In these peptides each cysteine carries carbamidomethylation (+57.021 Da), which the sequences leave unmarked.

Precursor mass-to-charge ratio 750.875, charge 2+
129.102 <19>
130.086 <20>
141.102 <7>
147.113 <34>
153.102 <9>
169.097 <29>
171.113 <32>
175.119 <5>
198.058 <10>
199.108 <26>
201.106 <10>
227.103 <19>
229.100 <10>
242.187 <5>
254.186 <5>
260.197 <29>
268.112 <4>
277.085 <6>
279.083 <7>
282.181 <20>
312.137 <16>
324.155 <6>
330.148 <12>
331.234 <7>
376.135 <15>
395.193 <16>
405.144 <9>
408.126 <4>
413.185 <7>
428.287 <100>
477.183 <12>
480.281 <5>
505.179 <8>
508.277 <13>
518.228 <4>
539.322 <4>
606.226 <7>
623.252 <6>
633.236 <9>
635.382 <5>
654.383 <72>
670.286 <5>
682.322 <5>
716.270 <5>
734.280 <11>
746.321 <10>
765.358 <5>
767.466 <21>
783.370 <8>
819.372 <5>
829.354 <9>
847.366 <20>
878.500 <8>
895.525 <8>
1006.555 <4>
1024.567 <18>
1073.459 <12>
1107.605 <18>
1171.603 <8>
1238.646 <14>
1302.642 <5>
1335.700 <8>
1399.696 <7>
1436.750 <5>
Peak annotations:
428.287 y4+
654.383 y6+
147.113 y1+
171.113 a2+
260.197 y2+
169.097 internal PA
199.108 b2+
767.466 y7+
282.181 internal PAI
847.366 b7+
130.086 y1-NH3+
227.103 internal PE
129.102 y1-H2O+
1024.567 y9+
1107.605 y10-CH4SO+
312.137 b3-H2O+
395.193 internal PEPA
376.135 internal PMM[+15.9949]
1238.646 y11-CH4SO+
508.277 internal PEPAI
1073.459 b9+
477.183 b4+
330.148 b3+
734.280 b6+
746.321 internal PMM[+15.9949]EQL
201.106 internal PM-CO
229.100 internal PM
829.354 b7-H2O+
633.236 internal PMM[+15.9949]EQ
405.144 internal M[+15.9949]EQ
1335.700 y12-CH4SO+
878.500 y8-NH3+
505.179 internal PMM[+15.9949]E
895.525 y8+
783.370 b7-CH4SO+
1171.603 y10+
1399.696 y12+
279.083 internal MM[+15.9949]
413.185 b4-CH4SO+
331.234 y3+
141.102 internal PA-CO
606.226 b5+
277.085 internal M[+15.9949]E
324.155 internal PEP
670.286 b6-CH4SO+
1302.642 y11+
716.270 b6-H2O+
819.372 a7+
242.187 y2-H2O+
518.228 internal M[+15.9949]EQL
1006.555 y9-H2O+
408.126 internal MM[+15.9949]E
539.322 y5-H2O+
Rank 1: TPMM[+15.9949]EQLPEPAIK
P(correct): 99%
Alternatives: nothing close
Elemental formula: C65H109N15O21S2 | Calculated mass: 1499.7364 Da | Share of listed intensity explained: 93% | Backbone bonds with an ion: 11 of 12 | Precursor neutral mass: 1499.735 Da | Order not shown by the fragments: P8-E9

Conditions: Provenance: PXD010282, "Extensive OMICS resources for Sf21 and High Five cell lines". The study covers Spodoptera frugiperda and Trichoplusia ni. Conditions of this sample: strain: Sf21; material: cells; extract: tryptic peptides, high pH reversed-phase prefractionated; method: MaxQuant Andromeda peak list, HCD FTMS. enzyme=trypsin. Charge deconvolution was applied to those fragments whose charge was readable.